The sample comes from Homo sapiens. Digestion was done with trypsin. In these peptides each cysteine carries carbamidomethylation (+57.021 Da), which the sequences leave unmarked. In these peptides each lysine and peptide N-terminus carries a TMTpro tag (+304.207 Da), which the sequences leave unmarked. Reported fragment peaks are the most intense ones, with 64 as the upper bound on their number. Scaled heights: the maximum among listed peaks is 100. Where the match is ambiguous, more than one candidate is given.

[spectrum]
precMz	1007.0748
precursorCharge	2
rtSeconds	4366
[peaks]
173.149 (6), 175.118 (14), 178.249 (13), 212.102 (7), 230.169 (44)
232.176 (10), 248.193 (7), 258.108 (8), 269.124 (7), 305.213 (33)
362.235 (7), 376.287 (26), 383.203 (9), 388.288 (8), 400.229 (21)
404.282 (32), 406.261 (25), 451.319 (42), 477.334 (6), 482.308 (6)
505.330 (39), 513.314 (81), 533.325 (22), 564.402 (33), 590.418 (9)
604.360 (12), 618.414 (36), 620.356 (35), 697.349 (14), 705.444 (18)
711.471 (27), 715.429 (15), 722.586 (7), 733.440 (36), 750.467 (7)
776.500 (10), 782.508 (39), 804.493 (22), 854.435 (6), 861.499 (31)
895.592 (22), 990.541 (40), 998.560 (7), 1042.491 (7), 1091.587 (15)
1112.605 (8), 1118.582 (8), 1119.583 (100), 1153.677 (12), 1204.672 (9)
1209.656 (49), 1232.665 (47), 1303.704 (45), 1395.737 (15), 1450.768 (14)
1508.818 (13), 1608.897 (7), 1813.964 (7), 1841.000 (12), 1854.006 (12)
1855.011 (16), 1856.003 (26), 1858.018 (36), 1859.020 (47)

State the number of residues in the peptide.
The peptide has 16 residues.

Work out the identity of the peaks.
[(513.314, "y5"), (1209.656, "y12"), (505.330, "b2"), (618.414, "b3"), (305.213, "tag ion"), (406.261, "b1"), (804.493, "b4"), (400.229, "y4"), (1395.737, "y13"), (175.118, "y1"), (1508.818, "y14"), (776.500, "a4"), (383.203, "y4-NH3"), (590.418, "a3"), (1112.605, "y11"), (998.560, "y10"), (269.124, "internal PNG"), (477.334, "a2")]

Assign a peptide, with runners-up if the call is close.
TVLWPNGLSLDIPAGR (near certain, 99%)
Probable co-eluting peptide: VESLQEEIAFLK (2+), giving y1 451.319, b2 533.325, y2 564.402, b3 620.356, y3 711.471, b4 733.440, y4 782.508, b5 861.499, y5 895.592, b6 990.541, b7 1119.583, y7 1153.677, b8 1232.665, b9 1303.704, b10 1450.768